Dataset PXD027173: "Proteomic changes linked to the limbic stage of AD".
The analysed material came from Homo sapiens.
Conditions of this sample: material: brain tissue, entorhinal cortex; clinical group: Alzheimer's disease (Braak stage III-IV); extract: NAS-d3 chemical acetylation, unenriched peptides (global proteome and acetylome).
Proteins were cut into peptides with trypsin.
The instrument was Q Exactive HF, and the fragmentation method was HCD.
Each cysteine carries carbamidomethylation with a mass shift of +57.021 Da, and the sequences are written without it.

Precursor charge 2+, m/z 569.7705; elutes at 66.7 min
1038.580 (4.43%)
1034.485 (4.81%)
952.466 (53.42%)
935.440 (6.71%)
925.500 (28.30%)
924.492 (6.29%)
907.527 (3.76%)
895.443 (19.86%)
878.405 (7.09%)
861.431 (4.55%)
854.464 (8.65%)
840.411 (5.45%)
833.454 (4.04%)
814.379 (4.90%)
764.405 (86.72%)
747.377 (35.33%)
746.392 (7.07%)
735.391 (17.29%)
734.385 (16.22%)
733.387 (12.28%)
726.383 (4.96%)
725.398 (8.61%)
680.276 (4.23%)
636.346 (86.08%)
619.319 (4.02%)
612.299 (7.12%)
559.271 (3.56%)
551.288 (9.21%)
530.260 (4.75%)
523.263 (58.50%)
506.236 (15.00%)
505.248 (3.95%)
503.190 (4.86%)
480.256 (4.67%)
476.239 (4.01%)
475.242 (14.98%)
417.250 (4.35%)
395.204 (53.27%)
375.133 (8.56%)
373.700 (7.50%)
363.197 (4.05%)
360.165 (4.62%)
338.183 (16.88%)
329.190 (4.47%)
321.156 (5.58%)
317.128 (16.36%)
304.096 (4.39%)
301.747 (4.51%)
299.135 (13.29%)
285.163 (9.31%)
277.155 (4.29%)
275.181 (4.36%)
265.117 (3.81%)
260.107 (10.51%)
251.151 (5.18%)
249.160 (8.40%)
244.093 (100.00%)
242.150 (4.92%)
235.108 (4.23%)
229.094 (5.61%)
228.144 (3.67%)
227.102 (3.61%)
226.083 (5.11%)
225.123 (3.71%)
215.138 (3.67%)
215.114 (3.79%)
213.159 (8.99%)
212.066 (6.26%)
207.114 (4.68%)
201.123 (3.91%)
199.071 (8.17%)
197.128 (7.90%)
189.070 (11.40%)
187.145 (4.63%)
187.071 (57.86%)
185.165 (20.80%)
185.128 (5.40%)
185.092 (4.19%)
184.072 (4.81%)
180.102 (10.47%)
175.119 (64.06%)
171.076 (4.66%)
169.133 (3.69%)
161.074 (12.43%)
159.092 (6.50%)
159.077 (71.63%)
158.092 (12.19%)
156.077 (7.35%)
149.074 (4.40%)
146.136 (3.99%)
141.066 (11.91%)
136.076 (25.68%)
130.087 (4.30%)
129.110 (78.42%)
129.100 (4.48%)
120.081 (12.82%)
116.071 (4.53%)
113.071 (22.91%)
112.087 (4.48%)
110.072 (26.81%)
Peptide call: DAGMQLQGYR
Assignment confidence: secure
Mods: none; Molecular formula: C47H75N15O16S; Monoisotopic mass: 1137.5237 Da; Precursor mass error: +2.4 ppm; Bond coverage: 8 of 9; Protein: Aspartate aminotransferase, mitochondrial (GOT2, P00505); Residues: 171-180; Species: Homo sapiens; Residues the ladder does not order: D1-A2
What each peak is: 112.09 [immonium R-17] | 136.08 [immonium Y] | 158.09 [y1-17] | 159.08 [a2] | 161.07 [internal-GM-28] | 175.12 [y1] | 187.07 [b2] | 189.07 [internal-GM] | 226.08 [b3-18] | 242.15 [internal-QL] | 244.09 [b3] | 260.11 [internal-MQ] | 317.13 [internal-GMQ] | 321.16 [y2-17] | 338.18 [y2] | 375.13 [b4] | 395.20 [y3] | 503.19 [b5] | 505.25 [y4-18] | 506.24 [y4-17] | 523.26 [y4] | 619.32 [y5-17] | 636.35 [y5] | 747.38 [y6-17] | 764.41 [y6] | 895.44 [y7] | 935.44 [y8-17] | 952.47 [y8]